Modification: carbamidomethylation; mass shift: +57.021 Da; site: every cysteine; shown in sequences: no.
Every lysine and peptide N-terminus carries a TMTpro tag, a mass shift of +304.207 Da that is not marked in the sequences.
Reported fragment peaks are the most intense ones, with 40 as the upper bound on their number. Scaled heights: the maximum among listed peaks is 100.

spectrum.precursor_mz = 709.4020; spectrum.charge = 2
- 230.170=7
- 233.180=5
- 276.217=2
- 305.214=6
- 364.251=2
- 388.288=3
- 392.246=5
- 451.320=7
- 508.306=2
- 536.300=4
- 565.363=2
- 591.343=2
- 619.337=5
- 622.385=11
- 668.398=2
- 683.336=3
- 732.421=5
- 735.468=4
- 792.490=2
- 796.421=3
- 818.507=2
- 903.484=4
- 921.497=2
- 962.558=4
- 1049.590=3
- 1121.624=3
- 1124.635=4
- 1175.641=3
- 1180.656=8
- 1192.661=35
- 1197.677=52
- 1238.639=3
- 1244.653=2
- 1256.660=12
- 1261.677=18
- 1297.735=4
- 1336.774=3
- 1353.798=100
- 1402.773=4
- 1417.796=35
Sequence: SGSM[Oxidation]IGNK (good, 90%)
PTMs: oxidation on M4
Formula: C47[13C]14H106N12[15N]4O19S
Calculated monoisotopic mass: 1416.7892 Da
Error: +0.2 ppm
Intensity explained: 27%
Bonds covered: 6 of 7
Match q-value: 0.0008
Taxon: Python bivittatus
Neutral mass: 1416.789 Da
Annotation: cleaved tag at 305.21, a1 at 364.25, b1 at 392.25, y1 at 451.32, a3 at 508.31, b3 at 536.30, y2 at 565.36, b4-CH4SO at 619.34, y3 at 622.39, b4 at 683.34, b5-CH4SO at 732.42, y4 at 735.47, b5 at 796.42, y5-CH4SO at 818.51, b7-CH4SO at 903.48, y7-CH4SO at 962.56, parent at 1417.80

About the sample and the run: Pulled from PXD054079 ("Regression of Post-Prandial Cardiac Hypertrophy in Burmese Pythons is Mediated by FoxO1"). Organism(s): Python bivittatus. The sample: material: heart ventricle tissue; mixed: pooled feeding timepoints (TMT multiplex). Protein cleavage by trypsin. Instrument of acquisition: Q Exactive HF-X. These are deconvoluted peaks, so an ion of higher charge, the precursor included, can appear at its 1+ m/z.